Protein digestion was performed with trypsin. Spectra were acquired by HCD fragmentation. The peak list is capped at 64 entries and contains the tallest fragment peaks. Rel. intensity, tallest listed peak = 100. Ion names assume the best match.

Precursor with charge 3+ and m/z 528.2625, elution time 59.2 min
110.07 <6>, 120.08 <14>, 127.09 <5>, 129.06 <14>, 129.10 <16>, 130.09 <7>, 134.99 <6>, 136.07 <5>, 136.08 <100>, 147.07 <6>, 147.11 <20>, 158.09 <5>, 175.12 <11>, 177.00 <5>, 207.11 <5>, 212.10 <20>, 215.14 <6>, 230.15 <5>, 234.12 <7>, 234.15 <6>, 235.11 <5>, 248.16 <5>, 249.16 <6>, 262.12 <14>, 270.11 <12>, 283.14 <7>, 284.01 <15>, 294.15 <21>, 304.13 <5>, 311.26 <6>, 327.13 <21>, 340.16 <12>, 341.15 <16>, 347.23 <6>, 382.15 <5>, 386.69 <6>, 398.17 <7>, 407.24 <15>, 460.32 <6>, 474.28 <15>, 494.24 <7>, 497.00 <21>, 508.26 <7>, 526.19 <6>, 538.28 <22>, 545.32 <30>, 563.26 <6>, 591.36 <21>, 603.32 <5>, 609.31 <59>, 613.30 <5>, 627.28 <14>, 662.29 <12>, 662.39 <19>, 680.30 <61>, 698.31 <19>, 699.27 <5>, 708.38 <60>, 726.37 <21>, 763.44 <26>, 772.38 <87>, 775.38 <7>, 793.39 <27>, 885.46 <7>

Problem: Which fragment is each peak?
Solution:
- 147.11: y(1) +K
- 294.15: y(2) +M(+15.99)
- 407.24: y(3) +L
- 538.28: y(4) +M
- 609.31: y(5) +A
- 772.38: y(6) +Y
- 386.69: y(6) 2+
- 885.46: y(7) +L
- 613.30: y(11) 2+
- 627.28: b(8)
- 698.31: b(9) +A
- 129.10: y(1)-H2O
- 130.09: y(1)-NH3
- 230.15: y(2)-CH4SO
- 474.28: y(4)-CH4SO
- 545.32: y(5)-CH4SO
- 708.38: y(6)-CH4SO
- 212.10: b(3)-H2O
- 283.14: b(4)-H2O
- 340.16: b(5)-H2O
- 494.24: b(7)-H2O
- 680.30: b(9)-H2O
- 793.39: b(10)-H2O
- 207.11: YA-CO internal
- 235.11: YA internal
- 270.11: PGD internal
- 327.13: GPGD internal
- 341.15: PGDA internal
- 136.08: immonium Y

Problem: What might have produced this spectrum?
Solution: AGTAGPGDALYAMLM(+15.99)K (99%)

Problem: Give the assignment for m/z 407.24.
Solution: The identity of the m/z 407.24 peak is y(3): the last 3 residues (LMK), charge 1+.

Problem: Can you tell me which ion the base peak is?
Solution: The signal at m/z 136.08 is annotated immonium Y: the immonium ion of tyrosine.